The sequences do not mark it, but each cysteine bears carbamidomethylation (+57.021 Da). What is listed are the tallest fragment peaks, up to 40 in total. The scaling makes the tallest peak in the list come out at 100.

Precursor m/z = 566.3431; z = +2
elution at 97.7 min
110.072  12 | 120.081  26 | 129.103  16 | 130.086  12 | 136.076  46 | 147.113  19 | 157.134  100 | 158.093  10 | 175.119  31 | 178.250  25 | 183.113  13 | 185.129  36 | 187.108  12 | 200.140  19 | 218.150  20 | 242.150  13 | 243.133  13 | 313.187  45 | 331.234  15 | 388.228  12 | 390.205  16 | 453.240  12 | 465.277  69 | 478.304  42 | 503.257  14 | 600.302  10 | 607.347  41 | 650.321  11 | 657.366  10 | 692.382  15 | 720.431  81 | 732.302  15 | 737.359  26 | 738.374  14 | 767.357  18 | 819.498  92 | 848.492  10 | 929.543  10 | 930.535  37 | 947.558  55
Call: ALQVLEFLAK
P(correct): 99%
Mods: none | Chemical formula: C54H90N12O14 | Monoisotopic mass: 1130.6699 Da | Share of listed intensity explained: 71% | Measured neutral mass: 1130.672 Da
Fragment assignments: y1 = 147.11 | y2 = 218.15 | y3 = 331.23 | y4 = 478.30 | y5 = 607.35 | y6 = 720.43 | y7 = 819.50 | y8 = 947.56 | b2 = 185.13 | b3 = 313.19 | y1-H2O = 129.10 | y1-NH3 = 130.09 | y2-H2O = 200.14 | y8-H2O = 929.54 | y8-NH3 = 930.54 | y8-H2O^2 = 465.28 | a2 = 157.13 | int. LQ = 242.15 | int. LE = 243.13 | int. LEF = 390.21 | F immonium = 120.08

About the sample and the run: The sample was taken from Moorella thermoacetica ATCC 39073. Recorded for this sample: strain: ATCC 39073. Cleavage enzyme: trypsin. Spectra were recorded on Orbitrap Fusion Lumos using HCD fragmentation.